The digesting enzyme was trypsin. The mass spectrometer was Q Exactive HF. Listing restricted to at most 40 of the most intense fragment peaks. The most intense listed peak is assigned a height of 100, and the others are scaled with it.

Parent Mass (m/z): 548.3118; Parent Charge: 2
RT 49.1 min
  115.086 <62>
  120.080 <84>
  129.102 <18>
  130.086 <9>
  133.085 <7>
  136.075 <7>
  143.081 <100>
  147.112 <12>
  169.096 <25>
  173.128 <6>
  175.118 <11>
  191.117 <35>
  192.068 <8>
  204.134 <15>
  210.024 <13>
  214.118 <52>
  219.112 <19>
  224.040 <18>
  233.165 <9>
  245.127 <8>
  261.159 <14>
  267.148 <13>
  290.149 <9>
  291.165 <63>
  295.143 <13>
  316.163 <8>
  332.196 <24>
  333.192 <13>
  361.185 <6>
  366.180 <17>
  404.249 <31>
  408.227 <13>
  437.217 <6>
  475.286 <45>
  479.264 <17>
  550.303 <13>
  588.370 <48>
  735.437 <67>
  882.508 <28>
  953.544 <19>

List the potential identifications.
AAAFFLAISGK
Match confidence: confident, 99%

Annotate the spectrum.
147.112 → y1
204.134 → y2
291.165 → y3
404.249 → y4
475.286 → y5
588.370 → y6
735.437 → y7
882.508 → y8
953.544 → y9
143.081 → b2
214.118 → b3
361.185 → b4
129.102 → y1-H2O
130.086 → y1-NH3
115.086 → a2
333.192 → a4
191.117 → internal-AF-CO
219.112 → internal-AF
233.165 → internal-FL-CO
261.159 → internal-FL
267.148 → internal-FF-CO
290.149 → internal-AAF
295.143 → internal-FF
332.196 → internal-FLA
366.180 → internal-AFF
408.227 → internal-FFL
437.217 → internal-AAFF
479.264 → internal-AFFL
120.080 → imm F